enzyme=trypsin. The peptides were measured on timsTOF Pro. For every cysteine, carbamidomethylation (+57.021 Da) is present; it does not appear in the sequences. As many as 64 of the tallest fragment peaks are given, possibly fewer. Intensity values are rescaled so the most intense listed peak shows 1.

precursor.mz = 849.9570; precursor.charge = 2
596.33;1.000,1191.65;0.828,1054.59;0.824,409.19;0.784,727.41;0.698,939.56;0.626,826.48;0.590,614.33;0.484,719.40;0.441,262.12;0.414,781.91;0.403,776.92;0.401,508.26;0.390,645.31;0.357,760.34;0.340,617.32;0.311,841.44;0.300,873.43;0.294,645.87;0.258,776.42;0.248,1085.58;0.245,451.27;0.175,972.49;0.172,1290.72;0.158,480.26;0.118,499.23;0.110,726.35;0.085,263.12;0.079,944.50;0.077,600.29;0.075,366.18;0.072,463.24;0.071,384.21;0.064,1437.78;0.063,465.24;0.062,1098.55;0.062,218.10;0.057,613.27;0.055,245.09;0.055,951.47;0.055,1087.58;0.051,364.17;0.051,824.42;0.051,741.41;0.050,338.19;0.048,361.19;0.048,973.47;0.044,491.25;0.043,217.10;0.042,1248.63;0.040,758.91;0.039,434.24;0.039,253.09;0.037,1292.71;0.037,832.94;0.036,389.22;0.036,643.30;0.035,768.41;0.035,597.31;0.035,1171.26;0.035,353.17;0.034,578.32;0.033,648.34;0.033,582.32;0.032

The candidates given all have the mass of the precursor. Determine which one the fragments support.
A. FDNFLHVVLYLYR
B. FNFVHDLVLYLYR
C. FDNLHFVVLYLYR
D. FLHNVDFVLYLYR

The answer is B. b and y ions matched: 10 for A, 23 for B, 10 for C and 11 for D.

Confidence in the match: 0.99
Peak labels: 245.09 b2-NH3, 253.09 int HD, 262.12 b2, 338.19 y2, 361.19 int NFV, 366.18 int HDL, 384.21 int FVH, 409.19 b3, 434.24 y3-NH3, 451.27 y3, 465.24 int VHDL, 480.26 a4, 499.23 int FVHD, 508.26 b4, 596.33 y9^2, 597.31 y4-NH3, 614.33 y4, 617.32 a5, 645.31 b5, 645.87 y10^2, 719.40 y11^2, 727.41 y5, 760.34 b6, 776.42 y12^2, 776.92 y12^2+i, 826.48 y6, 841.44 prec-NH3^2, 873.43 b7, 939.56 y7, 944.50 a8, 972.49 b8, 1054.59 y8, 1085.58 b9, 1191.65 y9, 1248.63 b10, 1290.72 y10, 1437.78 y11